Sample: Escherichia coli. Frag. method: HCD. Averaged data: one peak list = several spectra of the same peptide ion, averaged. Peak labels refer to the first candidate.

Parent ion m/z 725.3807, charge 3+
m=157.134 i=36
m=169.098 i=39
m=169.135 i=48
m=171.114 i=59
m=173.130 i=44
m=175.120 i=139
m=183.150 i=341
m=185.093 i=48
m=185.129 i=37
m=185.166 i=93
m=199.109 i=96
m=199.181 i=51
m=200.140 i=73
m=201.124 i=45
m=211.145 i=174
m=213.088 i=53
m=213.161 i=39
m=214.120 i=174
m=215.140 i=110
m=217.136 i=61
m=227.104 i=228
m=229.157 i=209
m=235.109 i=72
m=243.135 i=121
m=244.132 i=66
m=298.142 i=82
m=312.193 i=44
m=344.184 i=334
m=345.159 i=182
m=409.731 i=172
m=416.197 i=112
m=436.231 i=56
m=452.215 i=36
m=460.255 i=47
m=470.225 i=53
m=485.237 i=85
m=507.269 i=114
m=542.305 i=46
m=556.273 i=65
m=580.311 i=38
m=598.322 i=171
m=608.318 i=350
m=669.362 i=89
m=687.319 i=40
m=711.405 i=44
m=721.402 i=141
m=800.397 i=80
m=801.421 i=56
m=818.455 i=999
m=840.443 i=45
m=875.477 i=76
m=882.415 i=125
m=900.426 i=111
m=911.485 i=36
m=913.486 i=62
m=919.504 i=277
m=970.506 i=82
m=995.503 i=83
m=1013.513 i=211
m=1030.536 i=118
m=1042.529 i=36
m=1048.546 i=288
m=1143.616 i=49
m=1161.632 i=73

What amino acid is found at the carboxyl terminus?
The residue is arginine (R).

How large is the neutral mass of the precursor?
Result 2173.120 Da; calc: (m/z − 1.00728) × 3.

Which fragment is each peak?
y1	175.120
y3	436.231
y4	507.269
y5	608.318
y6	721.402
y7	818.455
y7²⁺	409.731
y8	919.504
y8²⁺	460.255
y9	1048.546
y10	1161.632
b2	214.120
b3	345.159
b4	416.197
b9	900.426
b10	1013.513
y7-NH3	801.421
y9-H2O	1030.536
y10-H2O	1143.616
b9-H2O	882.415
b10-H2O	995.503
TP-CO internal	171.114
SI-CO internal	173.130
PI-CO internal	183.150
PD-CO internal	185.093
TP internal	199.109
AK internal	200.140
SI internal	201.124
PI internal	211.145
PD internal	213.088
IT internal	215.140
IE internal	243.135
TPI internal	312.193
IET internal	344.184
PDGSI internal	470.225

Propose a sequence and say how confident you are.
[Carbamyl]-GLMAKPDGSIIETPITANFR - 0.99

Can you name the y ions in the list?
y1, y3, y4, y5, y6, y7, y8, y9 and y10.

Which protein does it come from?
DNA-directed RNA polymerase subunit beta' (rpoC, P0A8T7), residues 745 to 764.

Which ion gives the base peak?
Identity of m/z 818.455: y7 - the last 7 residues (PITANFR), charge 1+.

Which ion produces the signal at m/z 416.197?
The annotation at m/z 416.197 is b4, which stands for the first 4 residues (GLMA), charge 1+.